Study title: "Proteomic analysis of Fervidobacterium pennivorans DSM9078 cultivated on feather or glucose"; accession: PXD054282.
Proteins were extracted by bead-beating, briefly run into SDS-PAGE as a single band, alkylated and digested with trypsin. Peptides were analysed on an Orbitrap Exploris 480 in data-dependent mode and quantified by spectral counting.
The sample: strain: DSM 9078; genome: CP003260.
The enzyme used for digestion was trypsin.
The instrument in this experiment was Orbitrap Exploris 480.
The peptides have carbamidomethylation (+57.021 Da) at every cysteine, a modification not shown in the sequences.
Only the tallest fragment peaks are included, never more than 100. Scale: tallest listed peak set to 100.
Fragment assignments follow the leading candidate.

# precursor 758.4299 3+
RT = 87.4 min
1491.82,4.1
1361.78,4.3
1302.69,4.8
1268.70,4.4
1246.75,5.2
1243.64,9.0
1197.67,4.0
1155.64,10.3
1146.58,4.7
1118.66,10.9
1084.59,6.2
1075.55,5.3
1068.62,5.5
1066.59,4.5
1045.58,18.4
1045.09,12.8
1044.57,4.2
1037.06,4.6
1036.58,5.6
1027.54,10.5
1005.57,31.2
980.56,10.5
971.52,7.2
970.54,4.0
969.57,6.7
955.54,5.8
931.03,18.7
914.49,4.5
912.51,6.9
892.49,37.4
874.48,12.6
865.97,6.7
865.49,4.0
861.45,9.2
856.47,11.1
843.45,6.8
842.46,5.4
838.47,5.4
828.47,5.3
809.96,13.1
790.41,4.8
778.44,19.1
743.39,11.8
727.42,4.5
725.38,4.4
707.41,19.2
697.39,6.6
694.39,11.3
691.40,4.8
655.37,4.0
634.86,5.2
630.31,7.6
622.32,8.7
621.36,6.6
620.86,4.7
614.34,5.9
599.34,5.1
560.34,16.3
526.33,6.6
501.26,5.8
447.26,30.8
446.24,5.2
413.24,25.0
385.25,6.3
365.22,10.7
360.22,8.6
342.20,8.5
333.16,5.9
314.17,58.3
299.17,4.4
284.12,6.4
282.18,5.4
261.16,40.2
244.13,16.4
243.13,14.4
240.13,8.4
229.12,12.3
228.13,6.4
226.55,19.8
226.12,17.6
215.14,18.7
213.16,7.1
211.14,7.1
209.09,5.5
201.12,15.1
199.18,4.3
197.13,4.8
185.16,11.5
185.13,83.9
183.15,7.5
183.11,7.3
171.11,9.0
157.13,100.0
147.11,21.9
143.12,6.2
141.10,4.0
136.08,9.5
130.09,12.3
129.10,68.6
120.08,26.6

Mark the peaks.
147.11 y1, 261.16 y2, 360.22 y3, 447.26 y4, 560.34 y5, 707.41 y6, 778.44 y7, 892.49 y8, 1005.57 y9, 1118.66 y10, 1246.75 y11, 1361.78 y12, 809.96 y14^2, 874.48 y15^2, 931.03 y16^2, 980.56 y17^2, 1045.09 y18^2, 185.13 b2, 314.17 b3, 413.24 b4, 526.33 b5, 655.37 b6, 912.51 b8, 1027.54 b9, 1155.64 b10, 1268.70 b11, 634.86 b11^2, 691.40 b12^2, 129.10 y1-H2O, 130.09 y1-NH3, 244.13 y2-NH3, 865.97 y15-NH3^2, 157.13 a2, 385.25 a4, 183.11 internal-IS-H2O, 201.12 internal-IS, 213.16 internal-VI, 215.14 internal-LE-CO, 228.13 internal-LN, 229.12 internal-EV, 243.13 internal-LE, 299.17 internal-LNA, 333.16 internal-NAF, 342.20 internal-LEV, 446.24 internal-LNAF, 501.26 internal-KEDK, 120.08 F immonium

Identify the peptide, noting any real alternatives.
ALEVIEKEDKILNAFISVNK - 99%

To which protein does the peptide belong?
Glutamyl-tRNA(Gln) amidotransferase subunit A (gatA, H9UEJ7), residues 35 to 54.

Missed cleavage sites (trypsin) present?
The number of missed sites is 2: after K7 and K10.